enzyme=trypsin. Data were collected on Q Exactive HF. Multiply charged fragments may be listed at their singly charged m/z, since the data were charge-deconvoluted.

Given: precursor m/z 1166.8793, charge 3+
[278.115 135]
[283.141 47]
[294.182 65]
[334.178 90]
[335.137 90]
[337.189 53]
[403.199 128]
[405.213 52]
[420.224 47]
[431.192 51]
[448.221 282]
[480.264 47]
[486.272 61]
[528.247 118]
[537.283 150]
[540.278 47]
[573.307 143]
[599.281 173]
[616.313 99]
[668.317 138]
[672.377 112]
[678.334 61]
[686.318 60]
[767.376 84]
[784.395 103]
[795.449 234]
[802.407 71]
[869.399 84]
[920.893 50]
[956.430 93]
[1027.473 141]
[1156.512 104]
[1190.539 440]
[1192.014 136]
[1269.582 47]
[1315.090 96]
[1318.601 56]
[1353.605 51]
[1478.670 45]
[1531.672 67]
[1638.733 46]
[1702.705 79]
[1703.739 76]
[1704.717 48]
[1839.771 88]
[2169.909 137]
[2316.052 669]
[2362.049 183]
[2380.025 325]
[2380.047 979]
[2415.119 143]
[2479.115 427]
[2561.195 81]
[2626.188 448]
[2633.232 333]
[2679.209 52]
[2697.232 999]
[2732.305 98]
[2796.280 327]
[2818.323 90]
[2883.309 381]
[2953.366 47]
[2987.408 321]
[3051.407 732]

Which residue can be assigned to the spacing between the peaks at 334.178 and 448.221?
A difference of 114.043 is observed; it matches asparagine (N), residue mass 114.043.

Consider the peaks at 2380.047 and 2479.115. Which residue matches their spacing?
The spacing of 99.068 matches valine (V), whose residue mass is 99.068.

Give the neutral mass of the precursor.
(m/z − 1.00728) × 3 = 3497.616 Da.

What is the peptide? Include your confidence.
{"IGYNPASVAFVPISGWHGDNM[+15.9949]LEASSNMGWFK": "almost certain, 99%"}

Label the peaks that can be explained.
2697.232 = y24 | 2380.047 = y21 | 3051.407 = y28 | 2316.052 = y21-CH4SO | 2626.188 = y23 | 1190.539 = y21++ | 2479.115 = y22 | 2883.309 = y26 | 2633.232 = y24-CH4SO | 2796.280 = y25 | 2987.408 = y28-CH4SO | 448.221 = b4 | 2362.049 = y21-H2O | 599.281 = b6-NH3 | 537.283 = y4 | 2415.119 = y22-CH4SO | 573.307 = PASVAF internal | 1027.473 = y9 | 668.317 = y5 | 2169.909 = y19 | 278.115 = YN internal | 528.247 = b5-NH3 | 1156.512 = y10 | 784.395 = b8-H2O | 616.313 = b6 | 2732.305 = y25-CH4SO | 956.430 = y8 | 334.178 = b3 | 335.137 = GYN internal | 1839.771 = y16 | 869.399 = y7 | 1702.705 = y15 | 802.407 = b8 | 294.182 = y2 | 678.334 = PISGWH internal | 686.318 = b7-NH3 | 2679.209 = y24-H2O | 405.213 = SVAF internal | 431.192 = b4-NH3 | 283.141 = NPA internal | 1269.582 = y11 | 420.224 = a4 | 480.264 = y3 | 1638.733 = y15-CH4SO

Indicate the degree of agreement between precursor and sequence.
The deviation from the calculated m/z of 1166.8797 is -0.3 ppm.

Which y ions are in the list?
y2, y3, y4, y5, y7, y8, y9, y10, y11, y15, y16, y19, y21, y22, y23, y24, y25, y26 and y28.

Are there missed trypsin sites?
No.

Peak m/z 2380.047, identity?
Peak at m/z 2380.047, assigned y21: the last 21 residues (PISGWHGDNMLEASSNMGWFK), charge 1+.